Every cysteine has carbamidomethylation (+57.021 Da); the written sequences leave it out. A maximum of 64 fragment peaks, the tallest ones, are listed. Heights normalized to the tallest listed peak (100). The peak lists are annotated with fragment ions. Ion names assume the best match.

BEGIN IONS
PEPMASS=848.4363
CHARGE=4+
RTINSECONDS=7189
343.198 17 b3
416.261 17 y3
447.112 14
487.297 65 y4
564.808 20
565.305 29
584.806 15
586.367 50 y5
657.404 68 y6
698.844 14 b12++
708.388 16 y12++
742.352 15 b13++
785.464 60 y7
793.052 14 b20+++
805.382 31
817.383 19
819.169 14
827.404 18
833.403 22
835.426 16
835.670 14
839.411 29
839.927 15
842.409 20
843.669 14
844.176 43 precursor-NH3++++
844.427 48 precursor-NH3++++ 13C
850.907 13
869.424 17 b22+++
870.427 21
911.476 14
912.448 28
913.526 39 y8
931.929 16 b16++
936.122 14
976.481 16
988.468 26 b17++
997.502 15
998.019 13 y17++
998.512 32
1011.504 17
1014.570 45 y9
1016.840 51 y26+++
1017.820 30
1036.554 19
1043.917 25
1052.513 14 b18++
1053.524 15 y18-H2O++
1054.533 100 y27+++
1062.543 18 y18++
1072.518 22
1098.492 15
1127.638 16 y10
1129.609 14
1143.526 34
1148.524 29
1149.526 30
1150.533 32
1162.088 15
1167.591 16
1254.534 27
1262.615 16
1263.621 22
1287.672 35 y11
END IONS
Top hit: TQLGEDHEKTKESSEYLKCLTQQAVALQR, strong, 90%
Modifications: only the fixed ones
Molecular formula: C143H236N42O51S
Calculated monoisotopic mass: 3389.6885 Da
Mass error: +8.1 ppm
Matched intensity: 51%
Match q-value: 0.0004
Observed mass: 3389.716 Da
Order not fixed by the main ion series: T1-Q2, G4-K11, S14-Y16, L27-R29

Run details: The study's record names Homo sapiens and Mus musculus. For digestion, trypsin was used. Instrument used: Q Exactive.